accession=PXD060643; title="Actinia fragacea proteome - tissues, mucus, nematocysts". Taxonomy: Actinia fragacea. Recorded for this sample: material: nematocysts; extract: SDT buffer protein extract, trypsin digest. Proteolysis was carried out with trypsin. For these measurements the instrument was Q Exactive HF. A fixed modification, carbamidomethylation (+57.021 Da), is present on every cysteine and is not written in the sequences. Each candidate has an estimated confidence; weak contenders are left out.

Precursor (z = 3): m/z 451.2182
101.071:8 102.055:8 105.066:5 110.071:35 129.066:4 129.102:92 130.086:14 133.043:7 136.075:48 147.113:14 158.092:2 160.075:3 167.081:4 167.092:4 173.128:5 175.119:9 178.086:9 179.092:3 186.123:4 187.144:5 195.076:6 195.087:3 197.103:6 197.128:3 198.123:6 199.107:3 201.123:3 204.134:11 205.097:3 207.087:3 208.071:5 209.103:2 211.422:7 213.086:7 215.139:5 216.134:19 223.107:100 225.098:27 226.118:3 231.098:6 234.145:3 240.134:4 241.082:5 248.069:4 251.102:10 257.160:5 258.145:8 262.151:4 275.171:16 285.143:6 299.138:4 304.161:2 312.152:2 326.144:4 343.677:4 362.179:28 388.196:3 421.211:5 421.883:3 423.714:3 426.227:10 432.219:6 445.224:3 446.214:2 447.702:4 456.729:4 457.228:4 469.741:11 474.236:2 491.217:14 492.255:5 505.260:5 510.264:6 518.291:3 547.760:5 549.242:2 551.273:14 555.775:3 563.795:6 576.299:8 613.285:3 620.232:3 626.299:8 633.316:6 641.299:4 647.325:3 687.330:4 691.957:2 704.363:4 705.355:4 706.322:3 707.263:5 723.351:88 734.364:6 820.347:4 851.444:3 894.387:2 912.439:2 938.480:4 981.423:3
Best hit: KELSCTDKDQK
Est. probability: 0.90
Formula: C54H94N16O22S; Precursor error: -9.0 ppm; Bonds covered: 8 of 10; Protein match: Metalloendopeptidase (LOC116303310, A0A6P8IQJ4); Position in protein: 690-700; Neutral mass: 1350.633 Da; Residues the ladder does not order: K1-E2, K8-D9
Assigned peaks:
* 147.113 = y1 +K
* 275.171 = y2 +Q
* 518.291 = y4 +KD
* 633.316 = y5 +D
* 734.364 = y6 +T
* 894.387 = y7 +C
* 447.702 = y7++
* 981.423 = y8 +S
* 491.217 = y8++
* 547.760 = y9++ +L
* 258.145 = b2 +KE
* 129.102 = y1-H2O
* 130.086 = y1-NH3
* 257.160 = y2-H2O
* 240.134 = b2-H2O
* 445.224 = parent-H2O+++
* 101.071 = imm. Q
* 102.055 = imm. E
* 133.043 = imm. C(cam)